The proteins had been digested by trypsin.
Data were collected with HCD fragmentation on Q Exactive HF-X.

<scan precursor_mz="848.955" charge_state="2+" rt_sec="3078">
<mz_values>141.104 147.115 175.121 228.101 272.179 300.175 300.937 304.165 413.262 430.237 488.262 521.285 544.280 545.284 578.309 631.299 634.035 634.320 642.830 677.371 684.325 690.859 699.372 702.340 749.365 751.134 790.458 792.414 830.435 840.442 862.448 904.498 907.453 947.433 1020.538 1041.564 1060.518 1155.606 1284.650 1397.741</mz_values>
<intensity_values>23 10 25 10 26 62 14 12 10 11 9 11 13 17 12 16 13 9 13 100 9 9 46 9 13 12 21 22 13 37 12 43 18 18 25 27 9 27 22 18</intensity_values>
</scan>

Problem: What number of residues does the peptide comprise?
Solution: 13 residues.

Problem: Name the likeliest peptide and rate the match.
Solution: LWLENHNIPYIER
Estimated probability: 0.99

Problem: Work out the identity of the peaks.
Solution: y1 at 175.121, a2 at 272.179, b2 at 300.175, y2 at 304.165, b3 at 413.262, y8^2 at 521.285, y9^2 at 578.309, y10-NH3^2 at 634.320, y10^2 at 642.830, y5 at 677.371, y11-NH3^2 at 690.859, y11^2 at 699.372, y6 at 790.458, y12^2 at 792.414, parent-NH3^2 at 840.442, y7 at 904.498, b7 at 907.453, b8 at 1020.538, y8 at 1041.564, y9 at 1155.606, y10 at 1284.650, y11 at 1397.741

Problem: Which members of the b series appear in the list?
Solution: b2, b3, b7 and b8.

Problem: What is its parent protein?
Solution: Transcriptional regulator Spx (spx, A0AB35G0F7, Leuconostoc gelidum), residues 18 to 30 (not unique: other genes encoding it, 2).

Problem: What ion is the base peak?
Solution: m/z 677.371 corresponds to y5, i.e. the last 5 residues (PYIER), charge 1+.

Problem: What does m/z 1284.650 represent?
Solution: The ion y10 gives the peak at m/z 1284.650; it corresponds to the last 10 residues (ENHNIPYIER), charge 1+.